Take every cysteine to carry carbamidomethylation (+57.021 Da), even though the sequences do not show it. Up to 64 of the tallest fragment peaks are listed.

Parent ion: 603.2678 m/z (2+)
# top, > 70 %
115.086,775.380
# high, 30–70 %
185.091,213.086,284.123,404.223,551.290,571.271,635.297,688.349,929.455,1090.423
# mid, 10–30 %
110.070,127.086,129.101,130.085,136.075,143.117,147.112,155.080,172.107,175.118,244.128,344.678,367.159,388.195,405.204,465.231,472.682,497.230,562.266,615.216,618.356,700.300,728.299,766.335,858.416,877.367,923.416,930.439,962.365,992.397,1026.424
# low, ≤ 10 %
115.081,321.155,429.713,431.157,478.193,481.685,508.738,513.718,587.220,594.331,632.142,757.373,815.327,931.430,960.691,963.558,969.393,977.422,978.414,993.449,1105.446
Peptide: [Delta:H(2)C(2)]-ADAM[Oxidation]SHFGTAR (strong, 85%)
Mass error: -7.0 ppm
Intensity explained: 50%
Bonds covered: 7 of 10
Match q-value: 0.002
Protein match: Phenylalanine--tRNA ligase beta subunit (pheT, A5FFM8)
Taxon: Flavobacterium johnsoniae
Measured neutral mass: 1204.521 Da
Order not fixed by the main ion series: A1-D2, G8-A10
Annotated peaks: {"110.07": "H immonium", "175.12": "y(1)", "185.09": "a(2)", "213.09": "b(2)", "284.12": "b(3)", "344.68": "y(6)^2+", "367.16": "b(4)-64", "388.20": "y(7)^2+", "404.22": "y(4)", "431.16": "b(4)", "465.23": "y(9)-64^2+", "497.23": "y(9)^2+", "551.29": "y(5)", "571.27": "p-64^2+", "688.35": "y(6)", "757.37": "y(7)-18", "775.38": "y(7)", "858.42": "y(8)-64", "929.46": "y(9)-64", "993.45": "y(9)"}

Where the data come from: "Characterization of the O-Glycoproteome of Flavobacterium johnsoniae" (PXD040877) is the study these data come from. Sample origin: Flavobacterium johnsoniae UW101. Digestion: trypsin. The peptides were measured on Orbitrap Fusion Lumos.